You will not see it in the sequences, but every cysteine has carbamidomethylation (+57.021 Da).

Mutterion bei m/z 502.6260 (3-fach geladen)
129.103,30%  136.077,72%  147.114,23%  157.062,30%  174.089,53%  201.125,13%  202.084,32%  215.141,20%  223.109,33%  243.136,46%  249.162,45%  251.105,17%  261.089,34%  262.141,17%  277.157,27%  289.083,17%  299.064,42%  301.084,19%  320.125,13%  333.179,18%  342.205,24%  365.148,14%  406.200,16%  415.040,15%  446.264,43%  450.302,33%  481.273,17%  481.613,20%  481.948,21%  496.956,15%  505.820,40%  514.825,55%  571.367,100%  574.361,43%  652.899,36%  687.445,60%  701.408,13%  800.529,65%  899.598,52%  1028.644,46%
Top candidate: NSYLEVLLKLADK
Confidence: confident, 99%
Monoisotopic mass: 1504.8501 Da; Matched intensity: 81%; Bonds covered: 11 of 12; Source protein: Protein disulfide-isomerase A6 (PDIA6, Q15084); Residues: 314-326; Residues whose order the peaks leave open: N1-S2
Labelled peaks:
  129.103 y1-H2O
  136.077 immonium Y
  147.114 y1
  174.089 a2
  202.084 b2
  215.141 int. LE-CO
  223.109 int. SY-CO
  243.136 int. LE
  249.162 int. YL-CO
  251.105 int. SY
  262.141 y2
  277.157 int. YL
  333.179 y3
  342.205 int. LEV
  365.148 b3
  406.200 int. YLE
  446.264 y4
  450.302 y8²⁺
  496.956 precursor-NH3³⁺
  505.820 y9-H2O²⁺
  514.825 y9²⁺
  571.367 y10²⁺
  574.361 y5
  652.899 y11²⁺
  687.445 y6
  800.529 y7
  899.598 y8
  1028.644 y9

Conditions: This one is from Homo sapiens. The proteins were cleaved with trypsin. These are HCD spectra.